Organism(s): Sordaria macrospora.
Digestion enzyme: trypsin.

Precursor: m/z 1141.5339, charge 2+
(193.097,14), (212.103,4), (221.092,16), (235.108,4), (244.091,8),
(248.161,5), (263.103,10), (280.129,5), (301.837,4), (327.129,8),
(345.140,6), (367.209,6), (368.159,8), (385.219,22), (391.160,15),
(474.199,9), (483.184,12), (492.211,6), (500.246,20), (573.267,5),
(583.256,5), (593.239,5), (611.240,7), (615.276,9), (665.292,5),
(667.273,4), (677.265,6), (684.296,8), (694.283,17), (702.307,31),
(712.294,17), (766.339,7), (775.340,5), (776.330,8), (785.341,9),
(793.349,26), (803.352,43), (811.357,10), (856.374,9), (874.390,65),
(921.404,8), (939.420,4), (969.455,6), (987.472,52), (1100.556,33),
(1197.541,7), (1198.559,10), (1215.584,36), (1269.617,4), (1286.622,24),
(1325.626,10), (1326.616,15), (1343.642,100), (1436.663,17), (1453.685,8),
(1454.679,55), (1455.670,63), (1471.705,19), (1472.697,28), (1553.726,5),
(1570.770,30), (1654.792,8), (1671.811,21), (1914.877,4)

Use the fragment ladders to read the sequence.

The precursor has m/z 1141.5339 and charge 2+, which gives a neutral mass of 2281.053 Da.

Start at 19.018 (water plus a proton) and follow the y series from the C-terminus:
y2 248.161: +229.143 = a mass that would fit K + T
y3 385.219: +137.058 = H
y4 500.246: +115.027 = D
y5 615.276: +115.030 = D
y6 702.307: +87.031 = S
y7 803.352: +101.045 = T
y8 874.390: +71.038 = A
y9 987.472: +113.082 = L/I
y10 1100.556: +113.084 = L/I
y11 1215.584: +115.028 = D
y12 1286.622: +71.038 = A
y13 1343.642: +57.020 = G
y14 1471.705: +128.063 = Q
y15 1570.770: +99.065 = V
y16 1671.811: +101.041 = T
Step from the last y ion to MH+: 610.25 = a stretch of undetermined residues

b series | from N-terminus | start H+ (1.007):
b2 221.092: +220.085 = a mass that would fit G + Y
b3 368.159: +147.067 = F
b4 483.184: +115.025 = D
b5 611.240: +128.056 = Q
b6 712.294: +101.054 = T
b7 811.357: +99.063 = V
b8 939.420: +128.063 = Q

So far the sequence reads <220.085>FDQTVQGADLLATSDDH<229.143>, with masses in place of the unread parts. Each L may be isoleucine.

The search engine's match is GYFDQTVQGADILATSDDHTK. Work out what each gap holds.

GY accounts for the 220.085 gap (calc. 220.085).
TK accounts for the 229.143 gap (calc. 229.143).
The peptide's calculated mass is 2281.050 Da.

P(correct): 0.99
What each peak is: 193.097 = a2; 221.092 = b2; 235.108 = int(FD-CO); 244.091 = int(DQ); 248.161 = y2; 263.103 = int(FD); 327.129 = int(DQT-H2O); 345.140 = int(DQT); 367.209 = y3-H2O; 368.159 = b3; 385.219 = y3; 391.160 = int(FDQ); 483.184 = b4; 492.211 = int(FDQT); 500.246 = y4; 593.239 = b5-H2O; 611.240 = b5; 615.276 = y5; 684.296 = y6-H2O; 694.283 = b6-H2O; 702.307 = y6; 712.294 = b6; 785.341 = y7-H2O; 793.349 = b7-H2O; 803.352 = y7; 811.357 = b7; 856.374 = y8-H2O; 874.390 = y8; 921.404 = b8-H2O; 939.420 = b8; 969.455 = y9-H2O; 987.472 = y9; 1100.556 = y10; 1198.559 = y11-NH3; 1215.584 = y11; 1286.622 = y12; 1325.626 = y13-H2O; 1326.616 = y13-NH3; 1343.642 = y13; 1453.685 = y14-H2O; 1454.679 = y14-NH3; 1471.705 = y14; 1472.697 = y14+i; 1570.770 = y15; 1654.792 = y16-NH3; 1671.811 = y16